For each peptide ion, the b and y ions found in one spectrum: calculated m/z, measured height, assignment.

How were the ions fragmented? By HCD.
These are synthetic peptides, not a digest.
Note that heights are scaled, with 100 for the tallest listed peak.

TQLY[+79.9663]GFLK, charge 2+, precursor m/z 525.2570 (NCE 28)
- mass = 147.11 | intensity = 10 | annotation = y1
- mass = 230.11 | intensity = 41 | annotation = b2
- mass = 260.20 | intensity = 6 | annotation = y2
- mass = 343.20 | intensity = 3 | annotation = b3
- mass = 407.27 | intensity = 2 | annotation = y3
- mass = 410.70 | intensity = 2 | annotation = y6^2
- mass = 464.29 | intensity = 10 | annotation = y4
- mass = 474.73 | intensity = 4 | annotation = y7^2
- mass = 586.23 | intensity = 1 | annotation = b4
- mass = 707.32 | intensity = 33 | annotation = y5
- mass = 790.32 | intensity = 2 | annotation = b6
- mass = 820.40 | intensity = 100 | annotation = y6

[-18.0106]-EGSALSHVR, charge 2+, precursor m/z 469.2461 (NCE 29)
- mass = 169.06 | intensity = 1 | annotation = b2
- mass = 175.12 | intensity = 15 | annotation = y1
- mass = 249.64 | intensity = 6 | annotation = y4^2
- mass = 256.09 | intensity = 8 | annotation = b3
- mass = 274.19 | intensity = 14 | annotation = y2
- mass = 306.18 | intensity = 14 | annotation = y5^2
- mass = 327.13 | intensity = 43 | annotation = b4
- mass = 341.70 | intensity = 9 | annotation = y6^2
- mass = 385.22 | intensity = 7 | annotation = y7^2
- mass = 411.25 | intensity = 27 | annotation = y3
- mass = 413.73 | intensity = 2 | annotation = y8^2
- mass = 440.21 | intensity = 7 | annotation = b5
- mass = 498.28 | intensity = 100 | annotation = y4
- mass = 527.25 | intensity = 4 | annotation = b6
- mass = 611.36 | intensity = 24 | annotation = y5
- mass = 664.30 | intensity = 4 | annotation = b7
- mass = 682.40 | intensity = 3 | annotation = y6
- mass = 763.37 | intensity = 3 | annotation = b8

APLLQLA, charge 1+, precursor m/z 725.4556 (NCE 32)
- mass = 169.10 | intensity = 41 | annotation = b2
- mass = 203.14 | intensity = 4 | annotation = y2
- mass = 282.18 | intensity = 100 | annotation = b3
- mass = 331.20 | intensity = 14 | annotation = y3
- mass = 395.27 | intensity = 67 | annotation = b4
- mass = 444.28 | intensity = 6 | annotation = y4
- mass = 523.32 | intensity = 78 | annotation = b5
- mass = 557.37 | intensity = 2 | annotation = y5
- mass = 636.41 | intensity = 33 | annotation = b6
- mass = 654.42 | intensity = 10 | annotation = y6

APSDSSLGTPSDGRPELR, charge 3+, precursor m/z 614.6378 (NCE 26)
- mass = 169.10 | intensity = 19 | annotation = b2
- mass = 175.12 | intensity = 3 | annotation = y1
- mass = 256.13 | intensity = 5 | annotation = b3
- mass = 288.20 | intensity = 14 | annotation = y2
- mass = 364.21 | intensity = 31 | annotation = y6^2
- mass = 371.16 | intensity = 12 | annotation = b4
- mass = 458.19 | intensity = 6 | annotation = b5
- mass = 513.77 | intensity = 12 | annotation = y9^2
- mass = 545.22 | intensity = 1 | annotation = b6
- mass = 564.29 | intensity = 9 | annotation = y10^2
- mass = 592.80 | intensity = 64 | annotation = y11^2
- mass = 649.35 | intensity = 24 | annotation = y12^2
- mass = 658.30 | intensity = 5 | annotation = b7
- mass = 692.86 | intensity = 33 | annotation = y13^2
- mass = 727.42 | intensity = 4 | annotation = y6
- mass = 736.38 | intensity = 41 | annotation = y14^2
- mass = 777.86 | intensity = 5 | annotation = b16^2
- mass = 793.89 | intensity = 33 | annotation = y15^2
- mass = 816.37 | intensity = 3 | annotation = b9
- mass = 837.41 | intensity = 100 | annotation = y16^2
- mass = 885.93 | intensity = 8 | annotation = y17^2
- mass = 1115.49 | intensity = 4 | annotation = b12

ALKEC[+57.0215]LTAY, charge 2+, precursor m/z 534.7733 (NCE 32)
- mass = 182.08 | intensity = 100 | annotation = y1
- mass = 185.13 | intensity = 8 | annotation = b2
- mass = 253.12 | intensity = 32 | annotation = y2
- mass = 301.65 | intensity = 2 | annotation = b5^2
- mass = 313.22 | intensity = 2 | annotation = b3
- mass = 354.17 | intensity = 2 | annotation = y3
- mass = 408.72 | intensity = 7 | annotation = b7^2
- mass = 442.27 | intensity = 6 | annotation = b4
- mass = 602.30 | intensity = 13 | annotation = b5
- mass = 715.38 | intensity = 10 | annotation = b6
- mass = 816.43 | intensity = 11 | annotation = b7
- mass = 884.42 | intensity = 14 | annotation = y7
- mass = 887.47 | intensity = 7 | annotation = b8
- mass = 997.50 | intensity = 1 | annotation = y8

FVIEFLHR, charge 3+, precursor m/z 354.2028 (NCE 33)
- mass = 156.59 | intensity = 3 | annotation = y2^2
- mass = 175.12 | intensity = 51 | annotation = y1
- mass = 213.13 | intensity = 2 | annotation = y3^2
- mass = 247.14 | intensity = 8 | annotation = b2
- mass = 286.67 | intensity = 4 | annotation = y4^2
- mass = 312.18 | intensity = 40 | annotation = y2
- mass = 407.73 | intensity = 3 | annotation = y6^2
- mass = 425.26 | intensity = 35 | annotation = y3
- mass = 572.33 | intensity = 90 | annotation = y4
- mass = 701.37 | intensity = 100 | annotation = y5
- mass = 814.46 | intensity = 13 | annotation = y6

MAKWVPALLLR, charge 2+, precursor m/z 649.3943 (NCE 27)
- mass = 175.12 | intensity = 3 | annotation = y1
- mass = 203.08 | intensity = 3 | annotation = b2
- mass = 331.18 | intensity = 17 | annotation = b3
- mass = 401.29 | intensity = 1 | annotation = y3
- mass = 517.26 | intensity = 30 | annotation = b4
- mass = 548.36 | intensity = 34 | annotation = y9^2
- mass = 583.87 | intensity = 5 | annotation = y10^2
- mass = 585.41 | intensity = 1 | annotation = y5
- mass = 616.33 | intensity = 37 | annotation = b5
- mass = 682.46 | intensity = 100 | annotation = y6
- mass = 781.53 | intensity = 47 | annotation = y7
- mass = 967.61 | intensity = 61 | annotation = y8
- mass = 1095.70 | intensity = 4 | annotation = y9

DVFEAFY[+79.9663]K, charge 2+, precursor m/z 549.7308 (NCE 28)
- mass = 147.11 | intensity = 4 | annotation = y1
- mass = 215.10 | intensity = 38 | annotation = b2
- mass = 362.17 | intensity = 9 | annotation = b3
- mass = 390.14 | intensity = 26 | annotation = y2
- mass = 442.68 | intensity = 21 | annotation = y6^2
- mass = 491.21 | intensity = 3 | annotation = b4
- mass = 537.21 | intensity = 33 | annotation = y3
- mass = 608.25 | intensity = 100 | annotation = y4
- mass = 737.29 | intensity = 41 | annotation = y5
- mass = 884.36 | intensity = 100 | annotation = y6

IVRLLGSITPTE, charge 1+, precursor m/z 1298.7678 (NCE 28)
- mass = 346.16 | intensity = 49 | annotation = y3
- mass = 369.26 | intensity = 66 | annotation = b3
- mass = 447.21 | intensity = 39 | annotation = y4
- mass = 482.34 | intensity = 28 | annotation = b4
- mass = 595.43 | intensity = 29 | annotation = b5
- mass = 652.45 | intensity = 26 | annotation = b6
- mass = 739.48 | intensity = 25 | annotation = b7
- mass = 852.57 | intensity = 39 | annotation = b8
- mass = 953.61 | intensity = 100 | annotation = b9
- mass = 1151.71 | intensity = 53 | annotation = b11